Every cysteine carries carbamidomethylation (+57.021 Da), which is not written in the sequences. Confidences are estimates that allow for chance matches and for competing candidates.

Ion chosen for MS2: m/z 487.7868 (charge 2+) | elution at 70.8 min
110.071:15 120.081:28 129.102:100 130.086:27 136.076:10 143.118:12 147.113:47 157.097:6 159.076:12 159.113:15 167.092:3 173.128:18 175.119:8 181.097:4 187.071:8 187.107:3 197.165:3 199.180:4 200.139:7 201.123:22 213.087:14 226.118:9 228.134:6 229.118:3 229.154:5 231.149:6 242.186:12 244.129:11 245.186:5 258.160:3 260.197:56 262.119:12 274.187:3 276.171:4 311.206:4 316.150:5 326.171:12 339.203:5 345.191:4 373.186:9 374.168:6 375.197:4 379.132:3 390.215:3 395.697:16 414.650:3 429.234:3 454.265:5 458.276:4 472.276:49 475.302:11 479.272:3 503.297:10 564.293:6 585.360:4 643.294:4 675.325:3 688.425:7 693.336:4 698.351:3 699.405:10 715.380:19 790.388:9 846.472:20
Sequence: KFNIPDLK, probability 99%
Modified residues: none | Calculated monoisotopic mass: 973.5597 Da | Precursor mass error: -0.6 ppm | Backbone bonds with an ion: 6 of 7 | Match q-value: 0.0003 | Observed mass: 973.559 Da | Peptide ends: one end was not made by the enzyme
Fragment matches:
| m/z | ion |
|---|---|
| 120.08 | immonium F |
| 129.10 | y1-18 |
| 130.09 | y1-17 |
| 147.11 | y1 |
| 200.14 | internal NI-28 |
| 201.12 | internal DL-28 |
| 213.09 | internal PD |
| 228.13 | internal NI |
| 229.12 | internal DL |
| 242.19 | y2-18 |
| 258.16 | b2-18 |
| 260.20 | y2 |
| 262.12 | internal FN |
| 276.17 | b2 |
| 326.17 | internal IPD |
| 373.19 | b3-17 |
| 390.22 | b3 |
| 454.27 | y4-18 |
| 472.28 | y4 |
| 475.30 | a4 |
| 479.27 | prec-17^2+ |
| 503.30 | b4 |
| 585.36 | y5 |
| 698.35 | b6-17 |
| 699.41 | y6 |
| 715.38 | b6 |
| 846.47 | y7 |

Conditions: In terms of species, the sample is from Bos taurus. Protease used: trypsin. The instrument was Orbitrap Exploris 480, and the fragmentation method was HCD.